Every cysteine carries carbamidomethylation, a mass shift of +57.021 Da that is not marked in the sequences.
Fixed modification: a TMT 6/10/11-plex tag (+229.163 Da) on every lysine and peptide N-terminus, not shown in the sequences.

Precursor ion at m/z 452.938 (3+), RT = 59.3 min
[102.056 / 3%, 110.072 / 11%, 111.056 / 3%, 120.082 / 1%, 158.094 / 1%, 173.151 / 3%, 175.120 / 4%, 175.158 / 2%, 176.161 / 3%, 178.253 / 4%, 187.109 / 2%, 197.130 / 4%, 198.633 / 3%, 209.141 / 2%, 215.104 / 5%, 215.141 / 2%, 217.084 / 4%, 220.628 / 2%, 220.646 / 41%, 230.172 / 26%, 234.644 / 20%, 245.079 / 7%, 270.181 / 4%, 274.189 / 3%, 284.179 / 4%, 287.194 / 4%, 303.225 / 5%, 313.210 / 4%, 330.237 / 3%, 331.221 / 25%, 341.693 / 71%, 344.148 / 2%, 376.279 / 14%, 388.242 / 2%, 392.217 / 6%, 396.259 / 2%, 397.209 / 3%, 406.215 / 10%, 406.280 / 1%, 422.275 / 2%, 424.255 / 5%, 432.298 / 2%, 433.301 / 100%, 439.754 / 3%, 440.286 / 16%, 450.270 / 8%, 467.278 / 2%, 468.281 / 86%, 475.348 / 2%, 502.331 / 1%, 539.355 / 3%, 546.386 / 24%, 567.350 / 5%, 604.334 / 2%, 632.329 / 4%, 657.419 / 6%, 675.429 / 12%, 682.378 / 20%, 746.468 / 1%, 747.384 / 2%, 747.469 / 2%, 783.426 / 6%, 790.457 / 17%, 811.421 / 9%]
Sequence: THVDEIGK
Estimated confidence: very high
Competing matches: none found
Chemical formula: C54[13C]8H103N13[15N]2O18; Calculated mass: 1355.7815 Da; Cleavages seen: 7 of 7; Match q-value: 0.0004; From protein: Type IV pilus assembly PilZ (Dhaf_4131, B8FTP8); Species: Desulfitobacterium hafniense; Stretches of unproven order: none
Peak assignments:
- 102.056: E immonium
- 110.072: H immonium
- 187.109: internal-VD-CO
- 215.104: internal-VD
- 217.084: internal-DE-CO
- 230.172: whole tag
- 234.644: b2++
- 245.079: internal-DE
- 284.179: b3++
- 303.225: a1
- 331.221: b1
- 341.693: b4++
- 344.148: internal-VDE
- 376.279: y1
- 397.209: b5-H2O++
- 406.215: b5++
- 433.301: y2
- 440.286: a2
- 450.270: b2-H2O
- 468.281: b2
- 539.355: a3
- 546.386: y3
- 567.350: b3
- 657.419: y4-H2O
- 675.429: y4
- 682.378: b4
- 783.426: a5
- 790.457: y5
- 811.421: b5

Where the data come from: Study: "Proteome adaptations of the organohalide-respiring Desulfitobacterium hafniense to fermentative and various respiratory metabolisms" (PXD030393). In terms of species, the sample is from Desulfitobacterium hafniense DCB-2. Sample conditions: strain: DCB-2; material: cells; extract: OFF-Gel peptide fraction; fraction: 04. Digestion: trypsin. The mass spectrometer used was Orbitrap Fusion Lumos, with HCD as the fragmentation method.